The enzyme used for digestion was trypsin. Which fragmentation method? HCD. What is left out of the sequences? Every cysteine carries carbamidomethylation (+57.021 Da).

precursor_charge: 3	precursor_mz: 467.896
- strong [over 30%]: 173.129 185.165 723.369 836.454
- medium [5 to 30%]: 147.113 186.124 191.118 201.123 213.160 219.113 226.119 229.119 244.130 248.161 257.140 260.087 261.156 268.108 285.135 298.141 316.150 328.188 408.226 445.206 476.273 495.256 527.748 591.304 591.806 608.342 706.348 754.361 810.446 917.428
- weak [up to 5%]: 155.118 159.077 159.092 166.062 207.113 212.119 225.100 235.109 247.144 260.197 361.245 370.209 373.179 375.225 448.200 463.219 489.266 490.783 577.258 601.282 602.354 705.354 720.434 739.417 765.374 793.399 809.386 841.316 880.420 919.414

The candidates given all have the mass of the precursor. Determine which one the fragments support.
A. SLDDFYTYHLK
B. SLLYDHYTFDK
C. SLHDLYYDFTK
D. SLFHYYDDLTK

Which one? D, SLFHYYDDLTK. b and y ions matched in the spectrum: 5 for A, 3 for B, 4 for C and 10 for D.

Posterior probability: 0.99
What each peak is: [(147.113, "y1"), (248.161, "y2"), (361.245, "y3"), (476.273, "y4"), (591.304, "y5"), (754.361, "y6"), (917.428, "y7"), (527.748, "y8(2+)"), (601.282, "y9(2+)"), (201.123, "b2"), (173.129, "a2"), (448.200, "internal FHY")]
Likely interfering peptide: VLDLSFNK (2+), giving b2 213.160, y2 261.156, b3 328.188, y3 408.226, y4 495.256, y5 608.342, y6 723.369, y7 836.454